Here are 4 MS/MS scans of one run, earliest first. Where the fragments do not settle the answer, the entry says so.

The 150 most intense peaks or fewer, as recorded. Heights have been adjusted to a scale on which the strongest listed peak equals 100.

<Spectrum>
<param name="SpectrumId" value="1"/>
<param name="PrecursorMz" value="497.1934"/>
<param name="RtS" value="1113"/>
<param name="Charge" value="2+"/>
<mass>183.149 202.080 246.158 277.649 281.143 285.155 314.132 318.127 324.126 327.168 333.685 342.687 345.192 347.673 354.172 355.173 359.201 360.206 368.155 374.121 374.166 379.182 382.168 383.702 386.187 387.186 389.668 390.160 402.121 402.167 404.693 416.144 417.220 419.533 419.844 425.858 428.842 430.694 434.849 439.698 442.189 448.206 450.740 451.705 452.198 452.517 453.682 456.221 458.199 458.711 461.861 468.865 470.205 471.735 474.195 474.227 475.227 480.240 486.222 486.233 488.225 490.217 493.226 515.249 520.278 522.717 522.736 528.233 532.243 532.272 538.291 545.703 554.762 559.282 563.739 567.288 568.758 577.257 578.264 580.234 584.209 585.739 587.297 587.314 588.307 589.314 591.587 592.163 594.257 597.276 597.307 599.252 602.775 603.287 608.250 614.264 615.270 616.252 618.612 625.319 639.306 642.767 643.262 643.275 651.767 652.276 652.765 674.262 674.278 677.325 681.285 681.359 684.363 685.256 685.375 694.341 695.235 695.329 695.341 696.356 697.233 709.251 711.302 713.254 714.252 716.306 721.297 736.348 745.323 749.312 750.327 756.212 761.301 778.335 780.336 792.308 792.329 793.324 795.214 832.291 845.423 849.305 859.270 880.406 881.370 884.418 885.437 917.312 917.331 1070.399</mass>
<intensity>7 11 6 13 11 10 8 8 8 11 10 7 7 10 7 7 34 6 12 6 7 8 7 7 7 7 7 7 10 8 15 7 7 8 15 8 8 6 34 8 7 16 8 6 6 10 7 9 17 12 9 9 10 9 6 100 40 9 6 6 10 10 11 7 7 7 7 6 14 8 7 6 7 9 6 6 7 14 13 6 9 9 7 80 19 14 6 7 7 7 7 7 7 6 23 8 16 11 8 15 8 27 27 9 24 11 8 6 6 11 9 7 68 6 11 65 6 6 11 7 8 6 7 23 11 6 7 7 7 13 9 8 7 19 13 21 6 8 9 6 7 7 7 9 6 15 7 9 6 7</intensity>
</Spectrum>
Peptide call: SNS(+79.97)SKEYV
Match confidence: 0.95
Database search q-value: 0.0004
Fragment assignments:
y4 538.29
y5 625.32
y6 792.31
y7^2 453.68
b2 202.08
b5 584.21
b6 713.25
y4-H2O 520.28
y6-H3PO4 694.34
y6-H3PO4^2 347.67
y7-H3PO4^2 404.69
b5-H3PO4 486.23
b6-H3PO4 615.27
b6-H2O 695.24
b7-H3PO4 778.34
b7-NH3 859.27
b7-H3PO4^2 389.67
a6 685.26
p-H3PO4^2 448.21
y6-H3PO4 iso1 695.34
b6 iso1 714.25

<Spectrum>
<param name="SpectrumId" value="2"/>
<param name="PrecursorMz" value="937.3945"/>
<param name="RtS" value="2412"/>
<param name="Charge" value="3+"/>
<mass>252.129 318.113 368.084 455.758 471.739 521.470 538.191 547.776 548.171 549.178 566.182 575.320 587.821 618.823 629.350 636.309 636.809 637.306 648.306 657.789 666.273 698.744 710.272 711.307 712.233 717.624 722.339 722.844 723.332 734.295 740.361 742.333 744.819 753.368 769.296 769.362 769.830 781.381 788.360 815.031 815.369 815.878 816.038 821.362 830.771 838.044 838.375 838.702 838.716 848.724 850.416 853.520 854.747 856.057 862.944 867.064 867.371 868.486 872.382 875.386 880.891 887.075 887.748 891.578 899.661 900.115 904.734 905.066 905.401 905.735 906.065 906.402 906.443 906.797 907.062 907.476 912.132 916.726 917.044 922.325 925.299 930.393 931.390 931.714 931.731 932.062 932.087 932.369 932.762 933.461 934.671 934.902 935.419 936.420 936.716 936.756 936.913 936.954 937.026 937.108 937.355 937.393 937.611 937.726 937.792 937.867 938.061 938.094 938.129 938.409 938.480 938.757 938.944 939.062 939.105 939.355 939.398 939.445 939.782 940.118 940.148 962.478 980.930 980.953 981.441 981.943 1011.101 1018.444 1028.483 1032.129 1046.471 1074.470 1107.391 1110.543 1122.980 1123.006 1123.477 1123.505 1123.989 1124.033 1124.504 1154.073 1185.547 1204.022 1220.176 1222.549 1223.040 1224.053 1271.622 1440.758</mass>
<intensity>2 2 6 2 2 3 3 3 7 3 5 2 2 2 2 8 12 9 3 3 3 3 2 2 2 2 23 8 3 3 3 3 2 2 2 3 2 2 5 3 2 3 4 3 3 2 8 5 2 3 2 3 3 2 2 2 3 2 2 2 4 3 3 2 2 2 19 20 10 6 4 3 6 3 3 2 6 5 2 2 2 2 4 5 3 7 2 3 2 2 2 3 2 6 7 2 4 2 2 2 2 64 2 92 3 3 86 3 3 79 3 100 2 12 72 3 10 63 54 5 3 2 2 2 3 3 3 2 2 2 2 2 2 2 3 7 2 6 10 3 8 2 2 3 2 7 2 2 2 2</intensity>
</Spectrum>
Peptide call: AES(+79.97)PTPGMAQGMEPGAGQEGAM(+15.99)FVHAR
Match confidence: 0.55
Fragment assignments:
y5 629.35
y14^2 722.34
y17^2 880.89
y21^2 1074.47
y24^3 815.03
b3 368.08
b5 566.18
b9 922.33
y17-NH3^2 872.38
b5-H2O 548.17
a5 538.19
p-H3PO4^3 904.73
p-H2O^3 931.39
p^3 937.39
int(GME) 318.11
b5-H2O iso1 549.18
y14^2 iso1 722.84
y24^3 iso1 815.37
p-H3PO4^3 iso1 905.07
p-H3PO4^3 iso2 905.40
p-H3PO4^3 iso3 905.74
p-H2O^3 iso1 931.73
p-H2O^3 iso2 932.06
p^3 iso1 937.73
p^3 iso2 938.06

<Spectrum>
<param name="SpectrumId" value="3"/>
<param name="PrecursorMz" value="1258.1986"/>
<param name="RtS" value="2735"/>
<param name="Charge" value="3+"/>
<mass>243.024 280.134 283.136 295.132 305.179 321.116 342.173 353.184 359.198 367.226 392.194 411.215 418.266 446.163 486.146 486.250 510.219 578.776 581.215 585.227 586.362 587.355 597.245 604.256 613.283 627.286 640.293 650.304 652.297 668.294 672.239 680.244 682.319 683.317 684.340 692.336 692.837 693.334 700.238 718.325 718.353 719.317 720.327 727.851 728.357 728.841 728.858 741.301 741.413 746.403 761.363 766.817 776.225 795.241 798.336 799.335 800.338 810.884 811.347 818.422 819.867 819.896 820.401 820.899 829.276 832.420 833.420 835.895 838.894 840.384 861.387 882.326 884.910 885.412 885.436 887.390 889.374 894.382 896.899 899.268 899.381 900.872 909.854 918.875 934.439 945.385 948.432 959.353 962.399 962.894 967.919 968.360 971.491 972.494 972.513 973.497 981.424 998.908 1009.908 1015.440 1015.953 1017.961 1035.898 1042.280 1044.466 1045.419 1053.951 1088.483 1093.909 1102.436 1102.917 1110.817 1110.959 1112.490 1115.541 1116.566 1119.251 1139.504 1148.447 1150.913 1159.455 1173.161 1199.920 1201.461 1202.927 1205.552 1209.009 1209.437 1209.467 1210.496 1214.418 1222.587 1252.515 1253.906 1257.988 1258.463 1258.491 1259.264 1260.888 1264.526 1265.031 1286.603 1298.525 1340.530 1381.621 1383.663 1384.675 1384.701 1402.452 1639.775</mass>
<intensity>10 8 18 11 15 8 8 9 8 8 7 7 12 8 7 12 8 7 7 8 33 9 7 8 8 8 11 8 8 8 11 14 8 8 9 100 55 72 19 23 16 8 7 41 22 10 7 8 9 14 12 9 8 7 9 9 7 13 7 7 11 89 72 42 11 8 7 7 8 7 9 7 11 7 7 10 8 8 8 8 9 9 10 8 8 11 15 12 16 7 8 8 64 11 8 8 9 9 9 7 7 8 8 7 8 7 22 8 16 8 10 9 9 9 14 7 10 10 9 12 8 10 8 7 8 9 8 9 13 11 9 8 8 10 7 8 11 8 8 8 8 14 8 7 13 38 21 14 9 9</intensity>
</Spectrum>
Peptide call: no peptide assigned

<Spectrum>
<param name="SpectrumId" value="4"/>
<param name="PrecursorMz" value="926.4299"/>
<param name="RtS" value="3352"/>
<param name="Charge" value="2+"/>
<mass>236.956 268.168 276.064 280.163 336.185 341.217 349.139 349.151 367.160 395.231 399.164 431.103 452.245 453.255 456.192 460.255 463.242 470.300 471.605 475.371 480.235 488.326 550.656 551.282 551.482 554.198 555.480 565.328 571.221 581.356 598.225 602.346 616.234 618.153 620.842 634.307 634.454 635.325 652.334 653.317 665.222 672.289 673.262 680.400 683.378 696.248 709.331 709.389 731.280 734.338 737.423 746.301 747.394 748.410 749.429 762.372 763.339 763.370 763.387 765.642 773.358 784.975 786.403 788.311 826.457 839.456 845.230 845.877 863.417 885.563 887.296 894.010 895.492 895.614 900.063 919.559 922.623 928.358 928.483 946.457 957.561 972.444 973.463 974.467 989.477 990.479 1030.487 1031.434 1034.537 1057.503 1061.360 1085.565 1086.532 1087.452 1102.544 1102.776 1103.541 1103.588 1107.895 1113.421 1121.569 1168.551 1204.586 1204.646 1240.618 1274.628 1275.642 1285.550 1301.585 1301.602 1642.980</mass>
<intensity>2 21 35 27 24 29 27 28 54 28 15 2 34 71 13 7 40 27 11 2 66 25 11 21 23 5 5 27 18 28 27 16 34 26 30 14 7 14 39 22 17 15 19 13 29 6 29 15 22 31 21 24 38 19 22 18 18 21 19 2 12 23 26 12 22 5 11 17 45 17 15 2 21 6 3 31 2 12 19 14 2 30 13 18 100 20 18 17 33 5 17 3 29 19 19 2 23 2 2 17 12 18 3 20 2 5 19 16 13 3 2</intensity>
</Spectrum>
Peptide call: (-17.03)-QAPSIATIGS(+79.97)TC(+57.02)DLNLK
Match confidence: 0.95
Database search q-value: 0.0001
Fragment assignments:
y5 602.35
y6 762.37
y7 863.42
y9 1087.45
y11 1301.59
b4 367.16
b5 480.24
b6 551.28
b7 652.33
y4-NH3 470.30
y9-H3PO4 989.48
y10-H3PO4 1102.54
y12-H3PO4 1274.63
y13-H2O^2 734.34
y15-H3PO4^2 786.40
b4-H2O 349.15
b7-H2O 634.31
b8-H2O 747.39
int(LNL) 341.22
y9-H3PO4 iso1 990.48
y10-H3PO4 iso1 1103.54

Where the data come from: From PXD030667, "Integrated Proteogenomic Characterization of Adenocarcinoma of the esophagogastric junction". The sample comes from Homo sapiens. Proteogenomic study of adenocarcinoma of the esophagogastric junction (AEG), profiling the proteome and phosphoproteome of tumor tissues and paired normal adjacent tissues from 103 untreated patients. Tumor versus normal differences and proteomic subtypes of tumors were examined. Protease used: trypsin. Measured on autoflex.